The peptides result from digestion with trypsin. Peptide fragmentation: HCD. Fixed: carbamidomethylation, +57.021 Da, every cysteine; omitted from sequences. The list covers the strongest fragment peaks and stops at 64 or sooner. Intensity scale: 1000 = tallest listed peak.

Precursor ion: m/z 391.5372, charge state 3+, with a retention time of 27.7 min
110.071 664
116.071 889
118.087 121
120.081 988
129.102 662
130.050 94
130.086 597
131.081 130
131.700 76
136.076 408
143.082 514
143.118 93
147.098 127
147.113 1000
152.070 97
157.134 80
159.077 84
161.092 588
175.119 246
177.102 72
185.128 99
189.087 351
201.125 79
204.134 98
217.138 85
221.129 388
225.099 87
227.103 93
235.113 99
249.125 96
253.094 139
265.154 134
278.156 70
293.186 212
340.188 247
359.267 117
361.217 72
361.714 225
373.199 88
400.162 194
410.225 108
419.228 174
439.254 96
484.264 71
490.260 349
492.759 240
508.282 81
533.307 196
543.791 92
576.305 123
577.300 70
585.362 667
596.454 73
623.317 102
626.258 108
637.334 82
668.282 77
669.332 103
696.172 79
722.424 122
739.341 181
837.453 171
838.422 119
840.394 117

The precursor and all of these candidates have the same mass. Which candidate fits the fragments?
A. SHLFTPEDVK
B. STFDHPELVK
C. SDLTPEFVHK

The answer is STFDHPELVK, option B. For the b and y ions, the match counts are 3 for A, 10 for B and 1 for C.

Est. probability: 99%
Fragment ions: 147.11 [y1], 359.27 [y3], 585.36 [y5], 293.19 [y5(2+)], 722.42 [y6], 361.71 [y6(2+)], 837.45 [y7], 419.23 [y7(2+)], 492.76 [y8(2+)], 189.09 [b2], 129.10 [y1-H2O], 130.09 [y1-NH3], 410.23 [y7-H2O(2+)], 161.09 [a2], 221.13 [int. TF-CO], 225.10 [int. DH-CO], 227.10 [int. PE], 249.13 [int. TF], 253.09 [int. DH], 340.19 [int. PEL], 400.16 [int. FDH], 439.25 [int. PELV], 110.07 [imm(H)], 120.08 [imm(F)]